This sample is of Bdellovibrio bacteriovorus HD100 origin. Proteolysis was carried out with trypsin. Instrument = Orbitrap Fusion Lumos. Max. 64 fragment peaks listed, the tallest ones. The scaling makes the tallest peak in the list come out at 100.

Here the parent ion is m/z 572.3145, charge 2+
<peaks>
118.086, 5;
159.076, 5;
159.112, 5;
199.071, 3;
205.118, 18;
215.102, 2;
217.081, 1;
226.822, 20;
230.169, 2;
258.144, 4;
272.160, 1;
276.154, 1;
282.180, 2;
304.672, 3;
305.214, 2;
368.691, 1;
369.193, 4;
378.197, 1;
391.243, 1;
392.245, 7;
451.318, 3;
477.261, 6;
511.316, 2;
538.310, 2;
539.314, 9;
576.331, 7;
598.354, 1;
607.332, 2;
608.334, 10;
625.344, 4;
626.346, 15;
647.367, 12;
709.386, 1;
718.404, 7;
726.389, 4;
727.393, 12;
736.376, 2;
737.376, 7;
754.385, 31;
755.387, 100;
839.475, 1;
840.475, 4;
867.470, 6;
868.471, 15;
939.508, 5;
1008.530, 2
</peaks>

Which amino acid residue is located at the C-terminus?
Valine (V)

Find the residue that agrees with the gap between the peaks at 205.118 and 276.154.
Delta = 71.036; match: alanine (A) (residue mass 71.037).

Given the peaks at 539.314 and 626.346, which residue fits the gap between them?
gap=87.032; residue=serine (S); residue mass=87.032

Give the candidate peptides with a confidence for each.
1. [TMTpro]-SFSEIASV (confidence 0.99)

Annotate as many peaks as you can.
118.086 y1 +V | 205.118 y2 +S | 276.154 y3 +A | 392.245 b1 +[TMTpro]-S | 539.314 b2 +F | 626.346 b3 +S | 755.387 b4 +E | 868.471 b5 +I | 939.508 b6 +A | 258.144 y3-H2O | 608.334 b3-H2O | 737.376 b4-H2O | 1008.530 b7-H2O | 511.316 a2 | 598.354 a3 | 727.393 a4 | 840.475 a5 | 159.076 int(AS) | 199.071 int(SE-H2O) | 217.081 int(SE) | 272.160 int(IAS) | 305.214 whole tag